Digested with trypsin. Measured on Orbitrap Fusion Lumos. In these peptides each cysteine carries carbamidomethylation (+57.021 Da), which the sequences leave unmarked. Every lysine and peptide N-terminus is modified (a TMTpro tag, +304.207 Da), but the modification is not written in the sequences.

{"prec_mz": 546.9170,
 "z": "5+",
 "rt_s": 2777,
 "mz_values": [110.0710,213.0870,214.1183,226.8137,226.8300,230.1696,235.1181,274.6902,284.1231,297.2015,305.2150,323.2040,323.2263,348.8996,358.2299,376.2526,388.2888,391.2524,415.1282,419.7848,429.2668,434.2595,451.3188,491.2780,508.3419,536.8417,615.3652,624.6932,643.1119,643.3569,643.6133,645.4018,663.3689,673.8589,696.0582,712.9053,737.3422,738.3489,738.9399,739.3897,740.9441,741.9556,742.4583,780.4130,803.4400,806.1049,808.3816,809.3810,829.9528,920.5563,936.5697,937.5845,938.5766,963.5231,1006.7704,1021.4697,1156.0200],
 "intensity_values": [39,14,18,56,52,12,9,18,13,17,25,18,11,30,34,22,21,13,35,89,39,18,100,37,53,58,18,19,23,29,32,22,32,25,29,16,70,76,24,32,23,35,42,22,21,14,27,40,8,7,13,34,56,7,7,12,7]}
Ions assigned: y1+ 451.3188; b2++ 419.7848; b4++ 536.8417; y2+ 508.3419; b6+++ 429.2668; H immonium 110.0710; b4+++ 358.2299; b14+++ 696.0582; y10++ 673.8589; whole tag 305.2150; y12++ 780.4130; y3+ 645.4018; y3++ 323.2040; b5+++ 391.2524; y13++ 829.9528
First choice: TKPHVNVGTIGHVDHGK with a sodium ion in place of a proton (+21.982 Da) (unlocalised)
Assignment confidence: fairly high
Precursor neutral mass: 2729.549 Da